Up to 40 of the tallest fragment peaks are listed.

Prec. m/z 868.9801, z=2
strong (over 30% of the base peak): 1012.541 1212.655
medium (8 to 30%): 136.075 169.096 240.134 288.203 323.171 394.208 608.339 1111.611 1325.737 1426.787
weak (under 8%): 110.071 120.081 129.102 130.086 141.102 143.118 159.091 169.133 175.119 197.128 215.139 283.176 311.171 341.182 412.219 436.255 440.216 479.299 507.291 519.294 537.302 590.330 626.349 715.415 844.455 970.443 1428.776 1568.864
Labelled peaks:
175.119 y1 +R
288.203 y2 +L
715.415 y7
844.455 y8 +E
1012.541 y10 +PA
1111.611 y11 +V
1212.655 y12 +T
1325.737 y13 +I
1426.787 y14 +T
1568.864 y16 +AA
169.096 b2 +AP
240.134 b3 +A
311.171 b4 +A
412.219 b5 +T
626.349 b7 +IT
394.208 b5-H2O
507.291 b6-H2O
608.339 b7-H2O
141.102 a2
283.176 a4
169.133 int VP-CO
197.128 int VP
215.139 int TI
341.182 int PAAT
440.216 int PAEAA
Assignment: APAATITVPAEAAAVDLR
Match confidence: almost certain
Chemical formula: C76H129N21O25
Monoisotopic mass: 1735.9468 Da
Share of listed intensity explained: 79%
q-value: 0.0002
From protein: Trypsin (CUC04_01350, A0A2G9IF22)
Taxon: Prevotella intermedia
Order not fixed by the main ion series: A1-P2, P9-A10, A12-D16

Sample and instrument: Sample organism: Prevotella intermedia ATCC 25611 = DSM 20706. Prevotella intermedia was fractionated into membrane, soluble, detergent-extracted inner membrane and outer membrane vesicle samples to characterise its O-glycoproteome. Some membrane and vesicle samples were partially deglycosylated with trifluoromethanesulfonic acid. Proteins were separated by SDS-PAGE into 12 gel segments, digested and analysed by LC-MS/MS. Peptides were generated by digestion with trypsin. Instrument for these spectra: Orbitrap Fusion Lumos.